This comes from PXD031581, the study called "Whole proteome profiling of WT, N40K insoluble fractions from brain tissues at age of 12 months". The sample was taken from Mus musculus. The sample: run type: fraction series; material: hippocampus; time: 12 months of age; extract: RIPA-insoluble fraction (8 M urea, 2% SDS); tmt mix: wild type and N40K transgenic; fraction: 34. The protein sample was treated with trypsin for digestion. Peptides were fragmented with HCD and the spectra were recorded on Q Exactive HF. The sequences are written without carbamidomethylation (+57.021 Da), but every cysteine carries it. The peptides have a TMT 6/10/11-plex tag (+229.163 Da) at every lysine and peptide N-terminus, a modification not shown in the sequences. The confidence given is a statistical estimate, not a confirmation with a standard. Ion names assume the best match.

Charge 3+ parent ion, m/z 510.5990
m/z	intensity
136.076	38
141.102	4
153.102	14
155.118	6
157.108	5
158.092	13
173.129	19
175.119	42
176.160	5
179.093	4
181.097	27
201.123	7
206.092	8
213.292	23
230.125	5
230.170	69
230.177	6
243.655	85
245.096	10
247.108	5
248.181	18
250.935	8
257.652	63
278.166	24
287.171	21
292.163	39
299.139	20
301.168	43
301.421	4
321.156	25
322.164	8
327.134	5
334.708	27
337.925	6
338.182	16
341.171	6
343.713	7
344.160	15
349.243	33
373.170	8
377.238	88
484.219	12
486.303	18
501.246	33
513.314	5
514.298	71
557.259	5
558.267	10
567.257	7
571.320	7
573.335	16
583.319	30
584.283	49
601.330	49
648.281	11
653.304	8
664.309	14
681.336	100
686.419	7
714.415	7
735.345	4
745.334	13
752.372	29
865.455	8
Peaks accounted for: y1 +R (175.119) | y2 +Y (338.182) | y3 +Y (501.246) | y4 +M(ox) (648.281) | y5 +P (745.334) | y5++ (373.170) | b1 +F (377.238) | b2 +H (514.298) | b2++ (257.652) | b3 +S (601.330) | b3++ (301.168) | b4 +L (714.415) | y1-H2O (157.108) | y1-NH3 (158.092) | y2-NH3 (321.156) | y3-NH3 (484.219) | y4-CH4SO (584.283) | y5-CH4SO (681.336) | y5-CH4SO++ (341.171) | y6-CH4SO (752.372) | y7-CH4SO (865.455) | b3-H2O (583.319) | b3-H2O++ (292.163) | a1 (349.243) | a2 (486.303) | a3 (573.335) | a4 (686.419) | internal-SL-CO (173.129) | internal-SL (201.123) | internal-PM(ox) (245.096) | internal-YY-CO (299.139) | internal-YY (327.134) | immonium Y (136.076) | tag ion (230.170)
Suggested sequence: FHSLAPM(ox)YYR [99%]
Mods: oxidation on M7; Precursor mass error: +3.4 ppm; Bonds covered: 9 of 9; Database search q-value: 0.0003; Protein match: Ras-related protein Rab-31 (Rab31, Q921E2); Taxon: Mus musculus; Neutral mass: 1528.775 Da